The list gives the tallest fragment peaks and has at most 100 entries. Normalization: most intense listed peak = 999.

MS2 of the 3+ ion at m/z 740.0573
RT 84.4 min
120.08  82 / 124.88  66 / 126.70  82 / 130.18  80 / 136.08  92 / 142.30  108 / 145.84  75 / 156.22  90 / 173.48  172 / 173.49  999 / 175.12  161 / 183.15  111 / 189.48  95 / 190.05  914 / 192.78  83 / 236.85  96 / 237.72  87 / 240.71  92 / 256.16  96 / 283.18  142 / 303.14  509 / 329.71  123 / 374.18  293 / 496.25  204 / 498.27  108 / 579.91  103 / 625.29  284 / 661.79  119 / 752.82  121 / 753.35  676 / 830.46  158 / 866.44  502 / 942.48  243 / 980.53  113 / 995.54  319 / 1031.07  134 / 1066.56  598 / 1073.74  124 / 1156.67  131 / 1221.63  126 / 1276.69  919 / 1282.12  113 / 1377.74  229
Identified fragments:
* 175.12 = y(1)
* 496.25 = y(4)
* 625.29 = y(5)
* 753.35 = y(6)
* 866.44 = y(7)
* 1066.56 = y(9)
* 1276.69 = y(11)
* 1377.74 = y(12)
* 830.46 = y(15)^2
* 190.05 = b(1)
* 303.14 = b(2)
* 374.18 = b(3)
* 942.48 = b(9)
* 1221.63 = b(12)-18
* 256.16 = internal LAA
* 283.18 = internal PGK
* 136.08 = immonium Y
Call: [Acetyl]-M[Oxidation]LAANPGKTPISLLQEYGTR (0.99)
Modified residues: acetylation on the N-terminus and oxidation on M1; Formula: C97H160N26O31S; Precursor mass error: +1.7 ppm; Backbone bonds with an ion: 12 of 19; Measured neutral mass: 2217.150 Da; Stretches of unproven order: A4-N5, P6-K8, P10-I11, S12-L13, Y17-T19

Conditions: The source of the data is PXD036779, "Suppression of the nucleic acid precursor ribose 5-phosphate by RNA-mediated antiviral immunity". The sample was obtained from Homo sapiens. The study asks how the antiviral kinase PKR changes host glucose metabolism, and proposes that it phosphorylates and inhibits ribose 5-phosphate isomerase A (RPIA). In this proteomics part, split-Venus-tagged RPIA was co-expressed in PKR-suppressed HEK293 cells with either wild-type PKR or kinase-dead PKR (K296R). Complexes were captured by GFP-Trap to map phosphorylated residues. The proteins underwent trypsin digestion. Spectrometer: Orbitrap Fusion.